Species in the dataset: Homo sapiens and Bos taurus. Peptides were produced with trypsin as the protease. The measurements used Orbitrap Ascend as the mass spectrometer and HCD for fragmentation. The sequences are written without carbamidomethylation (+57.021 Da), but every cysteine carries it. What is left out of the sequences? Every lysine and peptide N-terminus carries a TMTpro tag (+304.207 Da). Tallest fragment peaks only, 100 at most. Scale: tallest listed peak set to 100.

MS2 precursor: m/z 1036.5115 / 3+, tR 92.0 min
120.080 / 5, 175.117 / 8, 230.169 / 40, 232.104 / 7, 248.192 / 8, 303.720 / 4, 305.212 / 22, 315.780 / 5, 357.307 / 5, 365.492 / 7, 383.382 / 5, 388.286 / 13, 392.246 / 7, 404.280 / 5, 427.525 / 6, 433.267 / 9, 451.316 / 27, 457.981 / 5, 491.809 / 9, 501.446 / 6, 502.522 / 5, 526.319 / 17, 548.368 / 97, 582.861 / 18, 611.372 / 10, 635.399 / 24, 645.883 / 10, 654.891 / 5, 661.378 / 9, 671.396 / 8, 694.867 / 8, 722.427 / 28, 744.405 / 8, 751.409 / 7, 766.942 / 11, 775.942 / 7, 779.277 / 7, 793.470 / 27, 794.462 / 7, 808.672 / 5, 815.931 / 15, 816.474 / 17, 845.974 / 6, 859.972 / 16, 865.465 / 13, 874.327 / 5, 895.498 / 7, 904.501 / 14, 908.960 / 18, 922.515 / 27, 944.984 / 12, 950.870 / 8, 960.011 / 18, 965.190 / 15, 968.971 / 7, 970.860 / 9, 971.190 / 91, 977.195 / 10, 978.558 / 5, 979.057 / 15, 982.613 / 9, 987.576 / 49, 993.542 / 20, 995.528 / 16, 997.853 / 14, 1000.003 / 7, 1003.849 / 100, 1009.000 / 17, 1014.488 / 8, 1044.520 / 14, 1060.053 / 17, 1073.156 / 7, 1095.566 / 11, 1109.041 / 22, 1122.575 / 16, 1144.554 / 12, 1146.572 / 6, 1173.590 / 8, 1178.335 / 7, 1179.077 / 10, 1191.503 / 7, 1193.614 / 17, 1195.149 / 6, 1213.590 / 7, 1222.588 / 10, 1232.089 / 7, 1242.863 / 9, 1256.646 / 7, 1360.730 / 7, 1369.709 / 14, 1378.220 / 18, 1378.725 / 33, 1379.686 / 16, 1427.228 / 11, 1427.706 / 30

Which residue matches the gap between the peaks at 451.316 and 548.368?
The interval measures 97.052 and matches proline (P), residue mass 97.053.

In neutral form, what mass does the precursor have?
Applying (m/z − 1.00728) × 3 yields 3106.513 Da.

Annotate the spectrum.
whole tag (305.212); b1 (392.246); y1 (451.316); b4(2+) (491.809); b5-98(2+) (526.319); y2 (548.368); b6-98(2+) (582.861); b7-98(2+) (611.372); y3 (635.399); b8-98(2+) (694.867); y4 (722.427); b9-98(2+) (751.409); y5 (793.470); b10-98(2+) (815.931); y6-18 (904.501); b12-98(2+) (908.960); y6 (922.515); b4 (982.613); y7 (993.542); p-98(3+) (1003.849); b14-98(2+) (1009.000); y17-98(2+) (1014.488); b15-98(2+) (1044.520); b16-98(2+) (1109.041); y8 (1122.575); b17-98(2+) (1144.554); y9 (1193.614); y11 (1379.686)

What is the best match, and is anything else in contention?
SSKAS[Phospho]LGS[Phospho]LEGEAEAEASSPK - 98%

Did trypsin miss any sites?
It contains 1, located after K3.

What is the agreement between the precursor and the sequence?
The calculated value is m/z 1036.5171, and the resulting error is -5.4 ppm.

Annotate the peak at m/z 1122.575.
For m/z 1122.575, the assignment is y8: the last 8 residues (EAEASSPK), charge 1+.